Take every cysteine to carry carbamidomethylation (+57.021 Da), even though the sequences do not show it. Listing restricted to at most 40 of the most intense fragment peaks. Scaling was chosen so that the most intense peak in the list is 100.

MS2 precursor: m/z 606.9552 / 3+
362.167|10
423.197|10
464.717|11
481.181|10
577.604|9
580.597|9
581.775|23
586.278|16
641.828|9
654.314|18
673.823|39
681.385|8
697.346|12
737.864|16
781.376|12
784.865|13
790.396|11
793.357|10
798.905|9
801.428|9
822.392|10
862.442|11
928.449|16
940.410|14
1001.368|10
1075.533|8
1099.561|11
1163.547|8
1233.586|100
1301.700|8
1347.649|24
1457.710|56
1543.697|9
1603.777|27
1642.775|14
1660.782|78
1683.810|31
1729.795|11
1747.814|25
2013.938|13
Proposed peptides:
- ASGEQLASFFKTEM(ox)EK | 99%
Mods: oxidation on M14 | Formula: C79H123N19O28S | Theoretical neutral mass: 1817.8506 Da | Cleavages seen: 11 of 15 | Order not shown by the fragments: Q5-L6, K11-E13, E15-K16
Peak assignments: 423.197 = y3 +M(ox)EK, 781.376 = y6 +KTE, 928.449 = y7 +F, 464.717 = y7 2+, 1075.533 = y8 +F, 581.775 = y9 2+ +S, 1233.586 = y10 +A, 737.864 = y12 2+ +QL, 1603.777 = y13 +E, 1660.782 = y14 +G, 1747.814 = y15 +S, 586.278 = b6, 1543.697 = b14, 1457.710 = y12-NH3, 1642.775 = y14-H2O, 822.392 = y14-NH3 2+, 1683.810 = y15-CH4SO, 1729.795 = y15-H2O

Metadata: Peptides were produced with trypsin as the protease. Data were collected on timsTOF Pro.